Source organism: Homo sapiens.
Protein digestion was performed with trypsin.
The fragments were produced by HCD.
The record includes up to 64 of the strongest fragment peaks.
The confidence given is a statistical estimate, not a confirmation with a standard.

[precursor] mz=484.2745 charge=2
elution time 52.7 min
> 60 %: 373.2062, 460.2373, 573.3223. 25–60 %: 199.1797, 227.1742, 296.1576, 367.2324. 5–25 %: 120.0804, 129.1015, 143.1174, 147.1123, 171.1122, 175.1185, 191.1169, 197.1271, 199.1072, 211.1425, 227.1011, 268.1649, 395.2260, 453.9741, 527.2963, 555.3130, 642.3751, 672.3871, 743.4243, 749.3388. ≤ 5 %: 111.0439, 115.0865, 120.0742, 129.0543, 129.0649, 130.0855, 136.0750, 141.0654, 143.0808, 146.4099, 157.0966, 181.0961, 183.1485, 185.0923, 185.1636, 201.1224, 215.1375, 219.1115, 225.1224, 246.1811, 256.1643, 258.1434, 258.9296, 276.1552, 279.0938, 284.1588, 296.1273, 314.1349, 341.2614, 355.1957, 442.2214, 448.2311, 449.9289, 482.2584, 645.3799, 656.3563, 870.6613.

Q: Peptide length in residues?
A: 9 residues long.

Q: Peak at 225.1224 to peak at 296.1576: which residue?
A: The residue matching the gap of 71.0352 is alanine (A), residue mass 71.0371.

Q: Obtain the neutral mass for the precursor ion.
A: 966.534 Da [(m/z − 1.00728) × 2].

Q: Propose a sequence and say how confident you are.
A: [Gln->pyro-Glu]-QLAVISPEK 99%

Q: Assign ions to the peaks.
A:
mz,ion
129.1015,y1-H2O
130.0855,y1-NH3
143.1174,int. AV-CO
147.1123,y1
157.0966,int. SP-CO
171.1122,int. AV
185.0923,int. SP
197.1271,a2
199.1072,int. PE-CO
201.1224,int. IS
225.1224,b2
227.1011,int. PE
258.1434,y2-H2O
268.1649,a3
276.1552,y2
296.1576,b3
314.1349,int. SPE
355.1957,y3-H2O
367.2324,a4
373.2062,y3
395.2260,b4
442.2214,y4-H2O
460.2373,y4
555.3130,y5-H2O
573.3223,y5
672.3871,y6
743.4243,y7